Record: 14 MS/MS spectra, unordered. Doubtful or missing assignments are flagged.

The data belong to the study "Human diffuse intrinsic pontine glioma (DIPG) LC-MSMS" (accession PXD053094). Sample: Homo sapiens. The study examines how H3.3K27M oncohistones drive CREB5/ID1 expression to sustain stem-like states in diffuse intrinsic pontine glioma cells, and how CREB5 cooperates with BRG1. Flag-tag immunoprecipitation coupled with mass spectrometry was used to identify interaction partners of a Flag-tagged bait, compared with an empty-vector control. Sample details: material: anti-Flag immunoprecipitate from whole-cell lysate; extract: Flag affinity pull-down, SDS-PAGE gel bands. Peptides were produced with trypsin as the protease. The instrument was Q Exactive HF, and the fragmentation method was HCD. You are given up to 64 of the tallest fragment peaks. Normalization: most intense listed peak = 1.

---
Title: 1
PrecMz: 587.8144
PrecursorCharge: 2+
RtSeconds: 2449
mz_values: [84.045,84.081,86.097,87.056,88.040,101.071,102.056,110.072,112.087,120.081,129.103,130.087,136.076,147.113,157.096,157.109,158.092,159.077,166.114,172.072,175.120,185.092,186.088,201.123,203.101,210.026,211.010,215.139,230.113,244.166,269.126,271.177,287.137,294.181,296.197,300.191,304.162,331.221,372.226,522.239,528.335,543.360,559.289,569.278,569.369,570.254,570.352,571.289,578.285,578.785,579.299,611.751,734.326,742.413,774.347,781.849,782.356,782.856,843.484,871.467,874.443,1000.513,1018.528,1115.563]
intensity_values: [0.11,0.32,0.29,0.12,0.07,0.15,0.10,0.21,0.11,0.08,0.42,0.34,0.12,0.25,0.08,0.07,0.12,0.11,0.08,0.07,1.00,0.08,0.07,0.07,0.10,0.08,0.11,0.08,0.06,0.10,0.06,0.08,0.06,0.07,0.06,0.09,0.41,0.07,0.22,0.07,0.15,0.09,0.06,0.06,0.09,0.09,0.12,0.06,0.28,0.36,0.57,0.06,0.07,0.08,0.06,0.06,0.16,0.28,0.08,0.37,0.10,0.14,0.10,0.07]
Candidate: RSLQSVAEER
Chance of being right: 60%
Next best: another sequence or form (40%)
What each peak is:
175.120,y1
579.299,precursor-NH3++
304.162,y2
871.467,b8
86.097,immonium L/I
101.071,immonium Q
1000.513,b9
158.092,y1-NH3
84.045,immonium E-H2O
112.087,immonium R-NH3
1018.528,y9
102.056,immonium E
742.413,b7
157.109,y1-H2O
287.137,y2-NH3

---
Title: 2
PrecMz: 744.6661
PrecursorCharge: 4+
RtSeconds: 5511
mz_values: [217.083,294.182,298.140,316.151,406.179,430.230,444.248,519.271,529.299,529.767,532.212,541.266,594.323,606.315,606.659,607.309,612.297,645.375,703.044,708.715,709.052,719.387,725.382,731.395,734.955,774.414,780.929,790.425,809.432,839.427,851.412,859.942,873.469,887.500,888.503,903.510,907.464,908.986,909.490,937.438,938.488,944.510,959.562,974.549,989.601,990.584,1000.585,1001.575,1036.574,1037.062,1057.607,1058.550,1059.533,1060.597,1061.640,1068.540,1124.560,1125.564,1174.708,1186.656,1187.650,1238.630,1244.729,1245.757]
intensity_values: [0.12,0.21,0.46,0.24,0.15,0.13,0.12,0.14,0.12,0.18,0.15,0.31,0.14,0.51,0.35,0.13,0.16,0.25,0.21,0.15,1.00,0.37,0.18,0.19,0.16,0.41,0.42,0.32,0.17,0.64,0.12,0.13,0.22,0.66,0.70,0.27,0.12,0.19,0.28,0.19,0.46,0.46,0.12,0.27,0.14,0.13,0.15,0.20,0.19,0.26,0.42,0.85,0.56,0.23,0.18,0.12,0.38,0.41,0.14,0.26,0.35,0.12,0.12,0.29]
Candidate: VRPGETLLIHSGSGGVGQAAIAIALSLGC(+71.04)R picked at isotope +1
Chance of being right: 90%
Theoretical neutral mass: 2973.6182 Da; Share of listed intensity explained: 23%; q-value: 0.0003
What each peak is:
944.510,b20++
780.929,b16++
719.387,y6
1187.650,b11-NH3 isotope
790.425,y7
909.490,b19++ isotope
974.549,y9
903.510,y8
1186.656,b11-NH3
873.469,b18++
1036.574,b22++
731.395,b15++
908.986,b19++
809.432,b17++
519.271,y4

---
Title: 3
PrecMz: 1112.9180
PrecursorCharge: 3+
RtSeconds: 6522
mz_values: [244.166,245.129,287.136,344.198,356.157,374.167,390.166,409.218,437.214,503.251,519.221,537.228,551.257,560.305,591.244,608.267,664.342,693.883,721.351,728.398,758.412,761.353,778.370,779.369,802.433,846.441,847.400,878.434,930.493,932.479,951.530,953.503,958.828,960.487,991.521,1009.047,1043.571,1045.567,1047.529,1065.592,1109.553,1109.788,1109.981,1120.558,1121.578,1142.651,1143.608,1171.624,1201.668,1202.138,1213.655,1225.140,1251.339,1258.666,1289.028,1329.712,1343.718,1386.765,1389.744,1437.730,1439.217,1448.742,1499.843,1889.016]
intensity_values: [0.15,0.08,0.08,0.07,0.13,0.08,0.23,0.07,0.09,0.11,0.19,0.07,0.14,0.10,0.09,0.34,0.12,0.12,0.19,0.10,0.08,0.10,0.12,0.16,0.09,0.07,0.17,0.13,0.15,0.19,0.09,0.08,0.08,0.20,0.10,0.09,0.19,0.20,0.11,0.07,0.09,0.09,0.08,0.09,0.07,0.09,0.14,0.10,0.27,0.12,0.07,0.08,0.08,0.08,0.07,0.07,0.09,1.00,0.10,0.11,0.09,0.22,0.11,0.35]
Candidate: (+57.02)-SAASYALGSISVGNLPEYLPFVLQEITSQPK
Chance of being right: 70%
Next best: another sequence or form (30%)
What each peak is:
1386.765,y12
1889.016,y16
608.267,b6
390.166,internal PEY
1448.742,b15
960.487,b10-H2O
1043.571,y9
721.351,b7
519.221,b5-H2O
847.400,b9-H2O
244.166,y2
930.493,y8
356.157,b4-H2O
693.883,y12++
778.370,b8
1499.843,y13
1047.529,b11-H2O
503.251,internal LPEY
560.305,y5
1171.624,y21-NH3++
1142.651,y10
802.433,y7
374.167,b4
287.136,b3
245.129,internal PF
344.198,internal PFV
537.228,b5

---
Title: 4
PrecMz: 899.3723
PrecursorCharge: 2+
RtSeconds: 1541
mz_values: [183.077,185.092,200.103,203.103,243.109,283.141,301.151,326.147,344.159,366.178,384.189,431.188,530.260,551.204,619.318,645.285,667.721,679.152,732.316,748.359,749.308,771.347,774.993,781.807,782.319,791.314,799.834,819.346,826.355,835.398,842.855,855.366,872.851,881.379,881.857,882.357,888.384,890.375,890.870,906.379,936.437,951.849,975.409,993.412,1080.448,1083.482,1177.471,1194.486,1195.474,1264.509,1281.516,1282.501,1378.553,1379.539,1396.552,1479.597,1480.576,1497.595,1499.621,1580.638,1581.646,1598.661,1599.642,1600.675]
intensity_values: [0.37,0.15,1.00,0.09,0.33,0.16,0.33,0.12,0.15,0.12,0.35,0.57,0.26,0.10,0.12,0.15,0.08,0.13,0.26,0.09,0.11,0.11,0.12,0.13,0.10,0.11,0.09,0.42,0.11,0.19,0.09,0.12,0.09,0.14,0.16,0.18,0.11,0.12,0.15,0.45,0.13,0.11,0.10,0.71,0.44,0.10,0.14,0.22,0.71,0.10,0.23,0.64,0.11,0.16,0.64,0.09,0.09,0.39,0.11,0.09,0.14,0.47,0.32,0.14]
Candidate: AQTTN(+0.98)SNSSSSSDVSTHS
Chance of being right: 55%
Next best: AQTTNSN(+0.98)SSSSSDVSTHS (40%)
Localization is not certain.
What each peak is (best match):
200.103,b2
993.412,y10
1396.552,y14
431.188,y4
1598.661,y16
906.379,y9
1080.448,y11
819.346,y8
1497.595,y15
183.077,b2-NH3
384.189,b4-H2O
243.109,y2
301.151,b3
732.316,y7
530.260,y5
1281.516,y13
1194.486,y12
283.141,b3-H2O
1379.539,y14-NH3
890.870,precursor-NH3++
185.092,internal TT-H2O
344.159,y3
645.285,y6
1177.471,y12-NH3
1581.646,y16-H2O isotope
326.147,y3-H2O
890.375,precursor-H2O++
791.314,y16-NH3++
749.308,y15++
1378.553,y14-H2O
975.409,y10-H2O
1264.509,y13-NH3
203.103,internal TT
799.834,y16++
1479.597,y15-H2O
1480.576,y15-NH3
1580.638,y16-H2O

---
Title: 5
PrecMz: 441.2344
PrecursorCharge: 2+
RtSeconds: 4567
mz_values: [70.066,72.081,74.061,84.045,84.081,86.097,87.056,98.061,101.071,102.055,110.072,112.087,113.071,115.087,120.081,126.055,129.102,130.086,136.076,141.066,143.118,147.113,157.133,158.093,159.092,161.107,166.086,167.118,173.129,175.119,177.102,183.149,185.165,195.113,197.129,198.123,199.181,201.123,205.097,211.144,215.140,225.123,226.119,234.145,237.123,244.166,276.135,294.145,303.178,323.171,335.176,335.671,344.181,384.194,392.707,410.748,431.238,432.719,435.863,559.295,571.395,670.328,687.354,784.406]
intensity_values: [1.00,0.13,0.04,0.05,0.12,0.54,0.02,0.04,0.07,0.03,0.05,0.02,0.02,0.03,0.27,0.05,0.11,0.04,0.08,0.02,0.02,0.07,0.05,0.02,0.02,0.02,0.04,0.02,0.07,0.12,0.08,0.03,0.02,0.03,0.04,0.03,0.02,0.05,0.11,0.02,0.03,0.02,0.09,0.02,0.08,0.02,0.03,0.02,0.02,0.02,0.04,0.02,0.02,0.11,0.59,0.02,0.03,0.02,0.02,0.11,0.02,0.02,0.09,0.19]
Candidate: PPQQQQR
Chance of being right: 99%
Theoretical neutral mass: 880.4515 Da; Share of listed intensity explained: 53%; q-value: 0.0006; Specificity: one end was not made by the enzyme
What each peak is:
70.066,immonium P
392.707,y6++
784.406,y6
175.119,y1
384.194,y6-NH3++
559.295,y4
687.354,y5
226.119,internal PQ
177.102,b2-H2O
101.071,immonium Q
84.045,immonium Q-NH3
431.238,y3
195.113,b2
198.123,internal PQ-CO
670.328,y5-NH3
303.178,y2
112.087,immonium R-NH3
158.093,y1-NH3
432.719,precursor-NH3++
167.118,a2
323.171,b3
335.671,y5-NH3++
344.181,y5++

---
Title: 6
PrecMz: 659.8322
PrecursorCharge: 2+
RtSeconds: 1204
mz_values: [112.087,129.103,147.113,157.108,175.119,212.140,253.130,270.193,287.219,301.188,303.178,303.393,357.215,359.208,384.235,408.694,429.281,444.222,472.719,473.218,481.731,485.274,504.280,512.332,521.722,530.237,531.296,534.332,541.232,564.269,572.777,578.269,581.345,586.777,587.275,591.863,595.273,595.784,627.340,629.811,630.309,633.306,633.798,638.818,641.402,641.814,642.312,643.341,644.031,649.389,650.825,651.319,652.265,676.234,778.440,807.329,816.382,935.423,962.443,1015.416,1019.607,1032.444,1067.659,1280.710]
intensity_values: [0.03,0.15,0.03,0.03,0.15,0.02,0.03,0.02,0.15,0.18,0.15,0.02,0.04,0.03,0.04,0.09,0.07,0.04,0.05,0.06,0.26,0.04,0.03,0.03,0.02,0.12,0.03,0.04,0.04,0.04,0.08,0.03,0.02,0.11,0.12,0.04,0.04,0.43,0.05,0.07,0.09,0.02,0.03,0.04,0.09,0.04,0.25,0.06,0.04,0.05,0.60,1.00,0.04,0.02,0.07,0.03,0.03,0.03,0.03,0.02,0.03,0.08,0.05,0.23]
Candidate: RLNKHEENLK + a calcium ion in place of two protons (+37.947 Da) (site open)
Chance of being right: 90%
What each peak is:
651.319,precursor-NH3++
650.825,precursor-H2O++
129.103,y1-H2O
587.275,b9++ isotope
530.237,b8++
586.777,b9++
572.777,y9-H2O++
1032.444,y8-NH3
778.440,b6
473.218,b7++
649.389,b5
541.232,y4
357.215,y3-NH3
384.235,b3
652.265,y5-H2O
578.269,b9-NH3++
512.332,b4
807.329,y6
147.113,y1
935.423,y7
112.087,immonium R-NH3
521.722,b8-NH3++
270.193,b2

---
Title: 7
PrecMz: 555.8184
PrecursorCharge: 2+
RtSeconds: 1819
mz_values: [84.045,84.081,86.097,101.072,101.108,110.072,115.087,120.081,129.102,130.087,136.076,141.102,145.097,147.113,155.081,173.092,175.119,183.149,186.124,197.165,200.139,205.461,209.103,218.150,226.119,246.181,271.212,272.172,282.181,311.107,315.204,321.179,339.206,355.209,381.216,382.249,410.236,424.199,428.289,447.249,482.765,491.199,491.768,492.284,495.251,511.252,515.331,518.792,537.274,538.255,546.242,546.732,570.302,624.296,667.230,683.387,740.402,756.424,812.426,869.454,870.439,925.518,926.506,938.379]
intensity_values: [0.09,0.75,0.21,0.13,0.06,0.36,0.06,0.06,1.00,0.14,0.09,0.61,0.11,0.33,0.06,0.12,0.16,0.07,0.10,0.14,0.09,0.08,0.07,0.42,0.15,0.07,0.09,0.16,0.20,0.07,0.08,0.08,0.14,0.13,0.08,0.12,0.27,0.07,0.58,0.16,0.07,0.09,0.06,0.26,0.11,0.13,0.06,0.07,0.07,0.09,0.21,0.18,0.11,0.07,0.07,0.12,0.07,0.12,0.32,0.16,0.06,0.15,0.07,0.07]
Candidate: (+57.02)-KIEISQHAK
Chance of being right: 90%
Theoretical neutral mass: 1109.6193 Da; Share of listed intensity explained: 51%; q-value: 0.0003
What each peak is:
129.102,y1-H2O
84.081,immonium K-NH3
218.150,y2
110.072,immonium H
147.113,y1
812.426,y7
410.236,b3-H2O
86.097,immonium L/I
282.181,b2-NH3
447.249,b7++
925.518,y8
130.087,y1-NH3
101.072,immonium Q
355.209,y3
756.424,b6
683.387,y6
570.302,y5
186.124,b1
84.045,immonium E-H2O
200.139,y2-H2O
271.212,a2
482.765,b8++
101.108,immonium K

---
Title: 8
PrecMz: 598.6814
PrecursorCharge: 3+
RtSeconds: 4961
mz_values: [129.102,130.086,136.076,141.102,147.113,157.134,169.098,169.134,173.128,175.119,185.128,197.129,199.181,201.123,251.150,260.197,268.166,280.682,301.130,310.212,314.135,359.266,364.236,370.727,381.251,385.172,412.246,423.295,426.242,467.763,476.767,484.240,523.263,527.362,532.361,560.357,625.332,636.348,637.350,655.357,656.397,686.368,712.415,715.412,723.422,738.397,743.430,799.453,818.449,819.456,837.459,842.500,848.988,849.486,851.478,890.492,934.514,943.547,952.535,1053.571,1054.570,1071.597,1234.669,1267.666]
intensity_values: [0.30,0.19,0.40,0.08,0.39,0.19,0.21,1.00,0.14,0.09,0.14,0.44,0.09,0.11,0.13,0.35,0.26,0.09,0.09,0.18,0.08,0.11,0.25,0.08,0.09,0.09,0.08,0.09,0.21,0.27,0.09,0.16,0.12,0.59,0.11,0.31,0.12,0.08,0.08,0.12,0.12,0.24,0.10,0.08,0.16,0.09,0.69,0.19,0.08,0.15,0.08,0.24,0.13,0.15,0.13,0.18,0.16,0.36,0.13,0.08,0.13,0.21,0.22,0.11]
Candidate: PVLLHYQTVSEPAVIK
Chance of being right: 99%
Theoretical neutral mass: 1793.0087 Da; Share of listed intensity explained: 83%; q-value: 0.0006; Specificity: one end was not made by the enzyme
What each peak is:
169.134,a2
743.430,y7
527.362,y5
197.129,b2
136.076,immonium Y
147.113,y1
943.547,y9
260.197,y2
560.357,b5
129.102,y1-H2O
467.763,b8-H2O++
268.166,internal PAV
364.236,internal LLH
842.500,y8
686.368,y12++
1234.669,y11
169.098,internal PA
1071.597,y10
426.242,b7++
130.086,y1-NH3
799.453,y14++
310.212,b3
934.514,b8-H2O
723.422,b6
849.486,y15++ isotope
173.128,internal TV-CO
1054.570,y10-NH3
851.478,b7
952.535,b8
251.150,internal LH
848.988,y15++
625.332,b11-H2O++
656.397,y6
1267.666,b11
359.266,y3
201.123,internal TV
532.361,a5
280.682,b5++
476.767,b8++
423.295,b4
301.130,internal HY
381.251,internal PAVI
385.172,internal SEPA
314.135,internal SEP
141.102,internal PA-CO

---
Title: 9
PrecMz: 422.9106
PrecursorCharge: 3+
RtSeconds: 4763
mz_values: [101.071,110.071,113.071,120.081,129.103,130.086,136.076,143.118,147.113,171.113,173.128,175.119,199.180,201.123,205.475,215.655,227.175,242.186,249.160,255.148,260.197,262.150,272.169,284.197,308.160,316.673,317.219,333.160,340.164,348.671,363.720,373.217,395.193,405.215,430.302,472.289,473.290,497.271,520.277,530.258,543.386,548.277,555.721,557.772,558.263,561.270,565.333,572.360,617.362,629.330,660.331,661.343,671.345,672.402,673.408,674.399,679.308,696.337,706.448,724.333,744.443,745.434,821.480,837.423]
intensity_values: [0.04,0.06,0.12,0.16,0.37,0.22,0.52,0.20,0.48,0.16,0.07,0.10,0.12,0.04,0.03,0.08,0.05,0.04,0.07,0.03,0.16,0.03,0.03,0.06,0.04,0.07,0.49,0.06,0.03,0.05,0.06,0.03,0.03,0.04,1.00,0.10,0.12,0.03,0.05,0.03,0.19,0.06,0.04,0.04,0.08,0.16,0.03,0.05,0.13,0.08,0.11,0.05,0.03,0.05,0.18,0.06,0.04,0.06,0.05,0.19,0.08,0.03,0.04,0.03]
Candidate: (+57.02)-M(+15.99)KLDYILGLK
Chance of being right: 75%
Next best: another sequence or form (25%)
What each peak is:
430.302,y4
136.076,immonium Y
317.219,y3
147.113,y1
129.103,y1-H2O
130.086,y1-NH3
143.118,internal LG-CO
724.333,b5
543.386,y5
260.197,y2
171.113,internal LG
561.270,b4
199.180,internal IL-CO
660.331,b5-CH4SO
215.655,y4++
333.160,b2
284.197,internal ILG
696.337,a5
520.277,internal KLDY
706.448,y6
227.175,internal IL
242.186,y2-H2O
821.480,y7
837.423,b6
497.271,b4-CH4SO

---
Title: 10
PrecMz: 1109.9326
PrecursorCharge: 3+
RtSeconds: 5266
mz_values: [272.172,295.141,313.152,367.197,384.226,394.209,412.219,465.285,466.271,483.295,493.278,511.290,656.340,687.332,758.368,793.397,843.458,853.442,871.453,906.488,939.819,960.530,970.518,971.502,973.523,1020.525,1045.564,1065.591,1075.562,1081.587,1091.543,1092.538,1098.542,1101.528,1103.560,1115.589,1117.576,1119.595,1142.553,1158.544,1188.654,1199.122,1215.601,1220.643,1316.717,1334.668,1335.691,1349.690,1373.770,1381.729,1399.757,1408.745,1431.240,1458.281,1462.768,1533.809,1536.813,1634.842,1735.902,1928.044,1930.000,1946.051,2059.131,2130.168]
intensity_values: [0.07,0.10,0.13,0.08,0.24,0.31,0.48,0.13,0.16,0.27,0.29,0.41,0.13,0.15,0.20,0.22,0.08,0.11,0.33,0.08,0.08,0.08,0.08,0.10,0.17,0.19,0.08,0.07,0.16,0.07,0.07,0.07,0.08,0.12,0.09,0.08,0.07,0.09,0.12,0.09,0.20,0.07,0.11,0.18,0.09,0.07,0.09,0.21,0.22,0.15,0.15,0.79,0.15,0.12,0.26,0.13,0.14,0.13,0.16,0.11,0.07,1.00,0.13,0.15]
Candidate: GPSAVVPSTSTGGVALPITTAIETVNIHGDHSLK picked at isotope +1
Chance of being right: 99%
Theoretical neutral mass: 3325.7518 Da; Share of listed intensity explained: 65%; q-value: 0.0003
What each peak is:
1946.051,y18
1408.745,y28++
412.219,b5
511.290,b6
394.209,b5-H2O
493.278,b6-H2O
483.295,a6
1462.768,y13
384.226,a5
793.397,y7
1349.690,y12
1020.525,y9
1220.643,y11
973.523,y18++
1735.902,y16
1381.729,b16
2130.168,y20
1399.757,y28-H2O++
2059.131,y19
1533.809,y14
313.152,b4
656.340,y6
1634.842,y15
1458.281,y29++
1928.044,y18-H2O
295.141,b4-H2O
1316.717,y26++
1119.595,y10
906.488,y8
1098.542,b13
1065.591,y20++

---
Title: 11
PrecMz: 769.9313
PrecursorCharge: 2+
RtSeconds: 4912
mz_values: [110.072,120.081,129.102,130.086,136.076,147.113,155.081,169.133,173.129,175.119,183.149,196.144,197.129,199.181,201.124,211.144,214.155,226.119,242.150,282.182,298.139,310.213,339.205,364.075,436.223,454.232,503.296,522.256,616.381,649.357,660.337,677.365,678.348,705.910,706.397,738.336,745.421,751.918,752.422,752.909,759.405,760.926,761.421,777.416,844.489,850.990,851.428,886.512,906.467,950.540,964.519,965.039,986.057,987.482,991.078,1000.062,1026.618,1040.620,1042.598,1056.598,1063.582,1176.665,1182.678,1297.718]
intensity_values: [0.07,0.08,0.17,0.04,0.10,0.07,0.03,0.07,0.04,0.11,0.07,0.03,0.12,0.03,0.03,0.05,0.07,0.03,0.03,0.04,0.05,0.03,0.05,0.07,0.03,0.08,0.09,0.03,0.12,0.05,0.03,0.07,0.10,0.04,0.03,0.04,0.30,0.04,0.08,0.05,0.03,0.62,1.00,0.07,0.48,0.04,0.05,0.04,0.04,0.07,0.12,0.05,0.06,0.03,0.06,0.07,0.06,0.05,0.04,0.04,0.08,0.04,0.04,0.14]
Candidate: QLDD(-18.01)LKVELSQLR
Chance of being right: 70%
Next best: QLD(-18.01)DLKVELSQLR (15%); another sequence or form (15%)
Localization is not certain.
What each peak is (best match):
761.421,precursor-NH3++
760.926,precursor-H2O++
844.489,y7
745.421,y6
1297.718,y11
616.381,y5
175.119,y1
678.348,b6-NH3
503.296,y4
454.232,internal DD(-18.01)LK
214.155,a2
677.365,b6-H2O
777.416,b7-NH3
339.205,internal D(-18.01)LK
649.357,y11++
173.129,internal LS-CO
906.467,b8-NH3
705.910,y12++
1182.678,y10
201.124,internal LS
242.150,b2

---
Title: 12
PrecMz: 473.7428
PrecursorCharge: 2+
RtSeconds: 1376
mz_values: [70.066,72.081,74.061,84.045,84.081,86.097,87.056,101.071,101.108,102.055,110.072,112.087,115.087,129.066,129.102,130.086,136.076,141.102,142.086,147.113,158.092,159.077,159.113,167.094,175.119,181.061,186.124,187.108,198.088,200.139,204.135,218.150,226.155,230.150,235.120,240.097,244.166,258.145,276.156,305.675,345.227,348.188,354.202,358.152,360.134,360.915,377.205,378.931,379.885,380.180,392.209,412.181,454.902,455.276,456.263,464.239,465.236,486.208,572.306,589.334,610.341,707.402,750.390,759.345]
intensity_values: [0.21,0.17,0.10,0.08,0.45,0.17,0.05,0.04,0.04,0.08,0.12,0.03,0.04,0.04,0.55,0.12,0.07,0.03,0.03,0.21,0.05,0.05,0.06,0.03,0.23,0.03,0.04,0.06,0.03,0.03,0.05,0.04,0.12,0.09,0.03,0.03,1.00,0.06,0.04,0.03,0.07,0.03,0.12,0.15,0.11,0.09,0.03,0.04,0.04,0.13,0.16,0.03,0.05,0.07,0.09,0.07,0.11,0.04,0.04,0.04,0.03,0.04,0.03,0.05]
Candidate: (+57.02)-YHQIGSGK
Chance of being right: 75%
Next best: another sequence or form (25%)
What each peak is:
129.102,y1-H2O
84.081,immonium K-NH3
147.113,y1
86.097,immonium L/I
358.152,b2
110.072,immonium H
130.086,y1-NH3
84.045,immonium Q-NH3
136.076,immonium Y
187.108,y2-NH3
204.135,y2
589.334,y6
572.306,y6-NH3
101.108,immonium K
486.208,b3
101.071,immonium Q
186.124,y2-H2O
348.188,y4

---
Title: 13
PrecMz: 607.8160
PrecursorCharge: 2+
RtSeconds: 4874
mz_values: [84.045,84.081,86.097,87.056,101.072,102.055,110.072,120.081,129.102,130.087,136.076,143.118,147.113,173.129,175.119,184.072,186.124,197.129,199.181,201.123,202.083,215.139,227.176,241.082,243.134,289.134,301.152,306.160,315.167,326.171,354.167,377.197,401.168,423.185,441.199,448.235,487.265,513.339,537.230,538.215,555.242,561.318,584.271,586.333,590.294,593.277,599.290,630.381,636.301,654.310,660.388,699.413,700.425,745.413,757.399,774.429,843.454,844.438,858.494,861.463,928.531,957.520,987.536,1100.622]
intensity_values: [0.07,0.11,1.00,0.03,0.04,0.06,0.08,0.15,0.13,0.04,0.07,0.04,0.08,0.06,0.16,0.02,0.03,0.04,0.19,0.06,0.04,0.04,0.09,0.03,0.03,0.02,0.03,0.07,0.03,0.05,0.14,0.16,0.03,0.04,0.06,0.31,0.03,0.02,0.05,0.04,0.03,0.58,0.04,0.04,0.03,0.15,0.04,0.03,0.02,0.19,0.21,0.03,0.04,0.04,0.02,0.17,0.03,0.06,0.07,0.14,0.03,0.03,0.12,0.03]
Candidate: EE(-18.01)LSNVLAAMR
Chance of being right: 45%
Next best: E(-18.01)ELSNVLAAMR (45%)
Localization is not certain.
What each peak is (best match):
86.097,immonium L/I
561.318,y5
448.235,y4
660.388,y6
654.310,b6
774.429,y7
175.119,y1
377.197,y3
354.167,b3
861.463,y8
84.045,immonium E-H2O
306.160,y2
844.438,y8-NH3
102.055,a1
441.199,b4
173.129,internal LS-CO
201.123,internal LS
537.230,b5-H2O
326.171,a3
202.083,internal SN
538.215,b5-NH3
423.185,b4-H2O
241.082,b2
315.167,internal LSN
555.242,b5
843.454,y8-H2O
957.520,y9-NH3
87.056,immonium N
301.152,internal SNV
184.072,internal SN-H2O
289.134,y2-NH3
757.399,y7-NH3
636.301,b6-H2O

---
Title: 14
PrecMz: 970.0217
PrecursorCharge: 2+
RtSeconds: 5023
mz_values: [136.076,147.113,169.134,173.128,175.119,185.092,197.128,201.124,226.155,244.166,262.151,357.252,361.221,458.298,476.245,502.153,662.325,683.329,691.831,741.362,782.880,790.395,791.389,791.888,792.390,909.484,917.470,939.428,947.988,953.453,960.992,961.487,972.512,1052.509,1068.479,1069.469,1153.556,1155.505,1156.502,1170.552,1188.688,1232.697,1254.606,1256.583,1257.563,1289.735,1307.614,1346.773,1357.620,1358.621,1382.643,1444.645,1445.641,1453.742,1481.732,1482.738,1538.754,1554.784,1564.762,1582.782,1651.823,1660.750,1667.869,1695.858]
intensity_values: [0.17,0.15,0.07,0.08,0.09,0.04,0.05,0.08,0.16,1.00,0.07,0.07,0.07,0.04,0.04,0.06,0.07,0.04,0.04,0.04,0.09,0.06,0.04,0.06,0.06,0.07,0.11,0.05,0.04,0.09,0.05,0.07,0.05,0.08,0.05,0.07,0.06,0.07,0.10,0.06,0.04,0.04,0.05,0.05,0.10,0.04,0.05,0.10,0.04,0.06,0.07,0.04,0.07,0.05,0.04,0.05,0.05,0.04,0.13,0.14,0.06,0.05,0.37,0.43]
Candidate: GSYGDLGGPIITTQVTIPK, carrying a sodium ion in place of a proton (+21.982 Da) at an undetermined site
Chance of being right: 90%
What each peak is:
244.166,y2
1695.858,b17
1667.869,a17
136.076,immonium Y
226.155,y2-H2O
147.113,y1
1582.782,b16
1564.762,b16-H2O
173.128,internal VT-CO
201.124,internal VT
1052.509,b11
1382.643,b14
961.487,precursor-NH3++
357.252,y3
502.153,b5
1153.556,b12
1254.606,b13
1453.742,a15
939.428,b10
1482.738,b15 isotope
960.992,precursor-H2O++
458.298,y4
1554.784,a16
1481.732,b15